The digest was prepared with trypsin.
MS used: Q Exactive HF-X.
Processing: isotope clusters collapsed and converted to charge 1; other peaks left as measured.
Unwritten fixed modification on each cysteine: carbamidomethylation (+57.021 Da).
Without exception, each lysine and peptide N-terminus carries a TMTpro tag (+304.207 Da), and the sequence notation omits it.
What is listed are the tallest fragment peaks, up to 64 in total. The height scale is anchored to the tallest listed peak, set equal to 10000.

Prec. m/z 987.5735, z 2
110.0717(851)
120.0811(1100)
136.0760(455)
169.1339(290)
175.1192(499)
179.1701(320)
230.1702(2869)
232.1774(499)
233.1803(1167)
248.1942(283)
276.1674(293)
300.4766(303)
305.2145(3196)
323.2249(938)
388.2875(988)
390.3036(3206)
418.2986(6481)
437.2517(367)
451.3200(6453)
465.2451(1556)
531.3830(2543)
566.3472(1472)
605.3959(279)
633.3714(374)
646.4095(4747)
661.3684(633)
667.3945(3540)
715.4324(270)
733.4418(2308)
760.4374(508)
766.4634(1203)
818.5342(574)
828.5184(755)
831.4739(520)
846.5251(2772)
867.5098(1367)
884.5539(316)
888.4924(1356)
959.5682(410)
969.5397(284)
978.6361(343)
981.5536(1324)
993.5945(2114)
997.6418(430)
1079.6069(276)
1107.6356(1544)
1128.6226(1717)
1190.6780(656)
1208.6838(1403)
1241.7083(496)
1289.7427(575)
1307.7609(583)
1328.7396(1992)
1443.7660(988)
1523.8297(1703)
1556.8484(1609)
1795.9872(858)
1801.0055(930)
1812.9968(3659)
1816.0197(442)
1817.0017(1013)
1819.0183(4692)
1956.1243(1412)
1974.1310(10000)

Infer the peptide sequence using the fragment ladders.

The precursor ion (m/z 987.5735, charge 2+) has a neutral mass of 1973.132 Da.

Stepping through the y ions from the C-terminus, beginning from water plus a proton (19.018):
y1 451.3200: +432.3022 = K(+304.21)
y2 566.3472: +115.0272 = D
y3 667.3945: +101.0473 = T
y4 766.4634: +99.0689 = V
y5 867.5098: +101.0464 = T
y6 981.5536: +114.0438 = N
y7 1128.6226: +147.0690 = F
y8 1241.7083: +113.0857 = L/I
y9 1328.7396: +87.0313 = S
y10 1443.7660: +115.0264 = D
y11 1556.8484: +113.0824 = L/I
The whole peptide (MH+) lies 417.29 above the last y ion, matching L/I with the terminal +304.21

b series, read from the N-terminus, starting from a proton (1.007):
b1 418.2986: +417.2913 = L/I with the terminal +304.21
b2 531.3830: +113.0844 = L/I
b3 646.4095: +115.0265 = D
b4 733.4418: +87.0323 = S
b5 846.5251: +113.0833 = L/I
b6 993.5945: +147.0694 = F
b7 1107.6356: +114.0411 = N
b8 1208.6838: +101.0482 = T
b9 1307.7609: +99.0771 = V
b11 1523.8297: +216.0688 = a gap that could be D + T, or E + S
The whole peptide (MH+ - H2O) lies 432.30 above the last b ion, matching K(+304.21)

Record: peptide IIDSLFNTVTDK, matched; mass 1973.133 Da, calculated. Telling L from I takes more than these masses.

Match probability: 0.99
Matched peaks: 1974.1310 (precursor+), 418.2986 (b1+), 451.3200 (y1+), 646.4095 (b3+), 667.3945 (y3+), 390.3036 (a1+), 305.2145 (cleaved tag), 846.5251 (b5+), 531.3830 (b2+), 733.4418 (b4+), 993.5945 (b6+), 1328.7396 (y9+), 1128.6226 (y7+), 1523.8297 (b11+), 1556.8484 (y11+), 1107.6356 (b7+), 566.3472 (y2+), 1208.6838 (b8+), 867.5098 (y5+), 981.5536 (y6+), 766.4634 (y4+), 120.0811 (imm F), 1443.7660 (y10+), 828.5184 (b5-H2O+), 1190.6780 (b8-H2O+), 1307.7609 (b9+), 1289.7427 (b9-H2O+), 818.5342 (a5+), 1241.7083 (y8+), 715.4324 (b4-H2O+)